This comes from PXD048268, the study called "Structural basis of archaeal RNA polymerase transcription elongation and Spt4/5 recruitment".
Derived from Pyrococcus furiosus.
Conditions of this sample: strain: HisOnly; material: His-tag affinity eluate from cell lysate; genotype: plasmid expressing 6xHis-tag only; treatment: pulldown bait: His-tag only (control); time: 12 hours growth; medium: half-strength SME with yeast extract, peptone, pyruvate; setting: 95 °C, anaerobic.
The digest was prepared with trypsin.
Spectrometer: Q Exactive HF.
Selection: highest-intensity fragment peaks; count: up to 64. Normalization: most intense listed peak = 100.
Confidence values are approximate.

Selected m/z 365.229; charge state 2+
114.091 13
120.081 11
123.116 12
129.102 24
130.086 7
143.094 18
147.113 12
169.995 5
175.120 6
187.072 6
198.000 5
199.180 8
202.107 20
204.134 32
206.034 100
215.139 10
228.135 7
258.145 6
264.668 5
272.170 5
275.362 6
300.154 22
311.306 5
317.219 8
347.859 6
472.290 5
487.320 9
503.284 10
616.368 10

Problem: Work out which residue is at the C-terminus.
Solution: K, lysine.

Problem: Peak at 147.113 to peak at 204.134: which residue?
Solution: The gap equals 57.021 and corresponds to glycine (G), which has a residue mass of 57.021.

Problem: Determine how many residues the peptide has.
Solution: Number of residues: 7.

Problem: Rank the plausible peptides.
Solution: IEGLIGK, confident, 99%

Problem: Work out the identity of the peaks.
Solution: 147.113 is y1 +K | 204.134 is y2 +G | 317.219 is y3 +I | 487.320 is y5 +GL | 616.368 is y6 +E | 300.154 is b3 +IEG | 129.102 is y1-H2O | 130.086 is y1-NH3 | 215.139 is a2

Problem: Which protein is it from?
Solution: Probable transcription termination protein NusA (nusA, Q8U0M7), residues 59 to 65.

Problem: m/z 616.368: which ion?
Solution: It is y6 at m/z 616.368: the last 6 residues (EGLIGK), charge 1+.

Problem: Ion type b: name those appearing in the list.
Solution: b3.